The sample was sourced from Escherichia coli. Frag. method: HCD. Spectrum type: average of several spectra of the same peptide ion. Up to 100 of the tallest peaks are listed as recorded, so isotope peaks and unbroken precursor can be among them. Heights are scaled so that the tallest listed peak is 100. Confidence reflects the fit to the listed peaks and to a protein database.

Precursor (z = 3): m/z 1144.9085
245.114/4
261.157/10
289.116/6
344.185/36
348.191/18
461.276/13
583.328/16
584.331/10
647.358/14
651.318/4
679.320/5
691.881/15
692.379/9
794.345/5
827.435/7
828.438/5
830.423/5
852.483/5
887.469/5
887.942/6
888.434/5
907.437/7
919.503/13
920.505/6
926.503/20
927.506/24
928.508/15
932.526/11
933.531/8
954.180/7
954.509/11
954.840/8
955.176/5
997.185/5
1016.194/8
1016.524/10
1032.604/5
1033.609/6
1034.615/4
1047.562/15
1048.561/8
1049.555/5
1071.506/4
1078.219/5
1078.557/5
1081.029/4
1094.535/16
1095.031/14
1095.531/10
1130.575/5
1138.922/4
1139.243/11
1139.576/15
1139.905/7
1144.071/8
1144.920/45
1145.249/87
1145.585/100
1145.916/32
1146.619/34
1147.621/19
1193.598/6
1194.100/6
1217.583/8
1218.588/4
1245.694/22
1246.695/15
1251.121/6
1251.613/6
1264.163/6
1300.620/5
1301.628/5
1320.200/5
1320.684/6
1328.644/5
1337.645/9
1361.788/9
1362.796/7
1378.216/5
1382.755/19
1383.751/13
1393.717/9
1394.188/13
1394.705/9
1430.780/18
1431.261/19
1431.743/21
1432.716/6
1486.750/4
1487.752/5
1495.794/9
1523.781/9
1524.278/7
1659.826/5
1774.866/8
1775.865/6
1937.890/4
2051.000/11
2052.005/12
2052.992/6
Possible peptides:
1. SNSVGPHDLYFTLLDDYLHVVDTALWLSGGK (prob. 99%)
Modifications: none; Elemental formula: C158H234N38O48; Explained intensity: 67%; Bonds covered: 19 of 30; Protein: Putative oxidoreductase YceM (yceM, P75931); Position in protein: 149-179; Protein's organism: Escherichia coli
Fragment matches: 261.157 -> y3; 289.116 -> b3; 348.191 -> y4; 461.276 -> y5; 647.358 -> y6; 651.318 -> b12-NH3^2; 679.320 -> b7; 691.881 -> y13^2; 692.379 -> y13^2 M+1; 794.345 -> b8; 830.423 -> b15^2; 887.469 -> y16^2; 887.942 -> b16^2; 888.434 -> b16^2 M+1; 907.437 -> b9; 932.526 -> y9; 933.531 -> y9 M+1; 1047.562 -> y10; 1048.561 -> y10 M+1; 1049.555 -> y10 M+2; 1094.535 -> b19^2; 1095.031 -> b19^2 M+1; 1095.531 -> b19^2 M+2; 1138.922 -> precursor-H2O^3; 1139.243 -> precursor-NH3^3; 1139.576 -> precursor-NH3^3 M+1; 1139.905 -> precursor-NH3^3 M+2; 1144.920 -> precursor^3; 1145.249 -> precursor^3 M+1; 1145.585 -> precursor^3 M+2; 1145.916 -> precursor^3 M+3; 1146.619 -> y11; 1147.621 -> y11 M+1; 1193.598 -> b21^2; 1194.100 -> b21^2 M+1; 1217.583 -> b11; 1218.588 -> b11 M+1; 1245.694 -> y12; 1246.695 -> y12 M+1; 1251.121 -> b22^2; 1251.613 -> b22^2 M+1; 1300.620 -> b12-H2O; 1301.628 -> b23^2; 1320.200 -> y23^2; 1320.684 -> y23^2 M+1; 1328.644 -> b24-NH3^2; 1382.755 -> y13; 1383.751 -> y13 M+1; 1393.717 -> b25^2; 1431.743 -> b13; 1486.750 -> b26^2; 1659.826 -> b15; 1774.866 -> b16; 1775.865 -> b16 M+1; 1937.890 -> b17; 2051.000 -> b18; 2052.005 -> b18 M+1; 2052.992 -> b18 M+2